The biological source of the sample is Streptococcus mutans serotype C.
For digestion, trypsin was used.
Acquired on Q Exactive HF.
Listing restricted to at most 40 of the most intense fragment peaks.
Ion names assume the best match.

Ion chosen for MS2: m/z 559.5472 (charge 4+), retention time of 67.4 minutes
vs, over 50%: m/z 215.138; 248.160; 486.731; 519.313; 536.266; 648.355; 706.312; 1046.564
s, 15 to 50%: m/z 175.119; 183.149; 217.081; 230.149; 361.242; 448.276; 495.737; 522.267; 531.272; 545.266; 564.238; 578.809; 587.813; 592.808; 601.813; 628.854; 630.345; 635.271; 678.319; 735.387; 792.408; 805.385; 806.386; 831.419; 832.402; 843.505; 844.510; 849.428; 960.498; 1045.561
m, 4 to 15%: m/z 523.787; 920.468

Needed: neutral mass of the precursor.
2234.160 Da = 4 × (m/z − 1.00728).

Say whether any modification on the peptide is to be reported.
No, none to report.

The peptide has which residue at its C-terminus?
K, that is, lysine.

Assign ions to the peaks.
486.73 is b8-18^2; 519.31 is y5; 248.16 is y2; 536.27 is b9-18^2; 215.14 is a2; 648.36 is y6; 849.43 is y9; 545.27 is b9^2; 448.28 is y4; 495.74 is b8^2; 592.81 is b10-18^2; 601.81 is b10^2; 831.42 is y9-18; 735.39 is y7; 630.35 is y6-18; 832.40 is y9-17; 361.24 is y3; 792.41 is y8; 230.15 is y2-18; 217.08 is int SE; 920.47 is y10

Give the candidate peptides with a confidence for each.
EIKYGFHDVILAGGSEASITK
Confidence in the match: near certain, 99%

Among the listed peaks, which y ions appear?
y2, y3, y4, y5, y6, y7, y8, y9 and y10.

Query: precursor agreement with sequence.
The computed m/z is 559.5469; the error is therefore +0.6 ppm.

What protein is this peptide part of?
3-oxoacyl-[acyl-carrier-protein] synthase 2 (fabF, A0AAX1K2D4), residues 177 to 197.

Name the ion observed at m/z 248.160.
Identity of m/z 248.160: y2 - the last 2 residues (TK), charge 1+.